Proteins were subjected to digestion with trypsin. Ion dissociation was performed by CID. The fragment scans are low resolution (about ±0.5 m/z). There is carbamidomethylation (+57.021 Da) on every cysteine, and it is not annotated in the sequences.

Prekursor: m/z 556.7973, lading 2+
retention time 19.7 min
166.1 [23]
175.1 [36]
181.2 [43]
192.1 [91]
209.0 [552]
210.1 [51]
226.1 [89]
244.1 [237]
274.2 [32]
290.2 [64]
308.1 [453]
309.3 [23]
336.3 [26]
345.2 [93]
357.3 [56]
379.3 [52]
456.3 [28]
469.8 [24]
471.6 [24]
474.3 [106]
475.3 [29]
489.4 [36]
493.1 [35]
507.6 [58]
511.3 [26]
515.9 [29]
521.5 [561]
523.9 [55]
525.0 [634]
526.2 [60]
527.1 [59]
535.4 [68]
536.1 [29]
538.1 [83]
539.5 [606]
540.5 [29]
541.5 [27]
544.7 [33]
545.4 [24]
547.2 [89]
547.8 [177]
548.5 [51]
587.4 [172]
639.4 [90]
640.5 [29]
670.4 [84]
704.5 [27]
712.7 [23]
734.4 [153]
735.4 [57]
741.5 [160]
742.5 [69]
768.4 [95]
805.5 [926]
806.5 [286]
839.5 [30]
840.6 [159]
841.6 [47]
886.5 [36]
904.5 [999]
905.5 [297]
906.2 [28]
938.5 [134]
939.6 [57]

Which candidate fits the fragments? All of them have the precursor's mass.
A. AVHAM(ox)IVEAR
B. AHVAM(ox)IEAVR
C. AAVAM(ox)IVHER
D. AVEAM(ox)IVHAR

B fits best. The matched b and y ions number 13 for A, 18 for B, 5 for C and 6 for D.

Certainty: secure, 98%
Fragment ions:
175.1: y1
274.2: y2
345.2: y3
474.3: y4
587.4: y5
734.4: y6
805.5: y7
904.5: y8
521.5: y9(2+)
209.0: b2
308.1: b3
379.3: b4
639.4: b6
768.4: b7
839.5: b8
938.5: b9
456.3: y4-H2O
886.5: y8-H2O
192.1: b2-NH3
290.2: b3-H2O
181.2: a2
547.8: prec-H2O(2+)
475.3: y4+i
640.5: b6+i
735.4: y6+i
806.5: y7+i
905.5: y8+i
939.6: b9+i